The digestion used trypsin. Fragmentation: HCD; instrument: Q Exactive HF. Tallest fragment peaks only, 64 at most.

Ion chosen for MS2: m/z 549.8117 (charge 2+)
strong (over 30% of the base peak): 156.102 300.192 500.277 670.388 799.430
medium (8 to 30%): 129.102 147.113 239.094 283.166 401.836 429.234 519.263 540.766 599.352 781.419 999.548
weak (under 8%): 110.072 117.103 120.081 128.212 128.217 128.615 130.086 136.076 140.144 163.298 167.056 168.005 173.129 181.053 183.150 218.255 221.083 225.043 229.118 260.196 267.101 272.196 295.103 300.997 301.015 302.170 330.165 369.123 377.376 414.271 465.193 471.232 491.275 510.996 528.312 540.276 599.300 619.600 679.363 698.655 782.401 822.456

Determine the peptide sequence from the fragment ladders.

Charge 2+ and m/z 549.8117 put the neutral mass of the precursor at 1097.609 Da.

y series, C-terminal residue first, counted from water plus a proton (19.018):
y1 147.113: +128.095 = K
y2 260.196: +113.083 = L/I
y4 414.271: +154.075 = perhaps G + P (order unknown)
y5 528.312: +114.041 = N
y6 599.352: +71.040 = A
y7 670.388: +71.036 = A
y8 799.430: +129.042 = E
y ion 999.548: +200.118 = perhaps L/I + S, or T + V (order unknown)
From the end of the y ladder to the whole peptide (MH+): 99.07 = V

b ladder, starting at 1.007 for a proton, read from the N-terminus:
b ion 300.192: +299.185 = an unread stretch
b ion 429.234: +129.042 = E
b ion 500.277: +71.043 = A

That gives V[200.118]EAAN[154.075]LK; these steps do not settle the rest. I and L are not distinguished.

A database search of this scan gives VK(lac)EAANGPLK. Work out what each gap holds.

K(lac) accounts for the 200.118 gap (calc. 200.116).
GP accounts for the 154.075 gap (calc. 154.074).
The peptide's calculated mass is 1097.608 Da.

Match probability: 90%
Assigned peaks:
* 799.430 = y8
* 500.277 = b4
* 300.192 = b2
* 670.388 = y7
* 999.548 = y9
* 599.352 = y6
* 781.419 = y8-18
* 147.113 = y1
* 283.166 = b2-17
* 129.102 = y1-18
* 429.234 = b3
* 330.165 = int. K(lac)E
* 414.271 = y4
* 302.170 = int. K(lac)E-28
* 782.401 = y8-17
* 272.196 = a2
* 130.086 = y1-17
* 491.275 = y9-18^2
* 528.312 = y5
* 260.196 = y2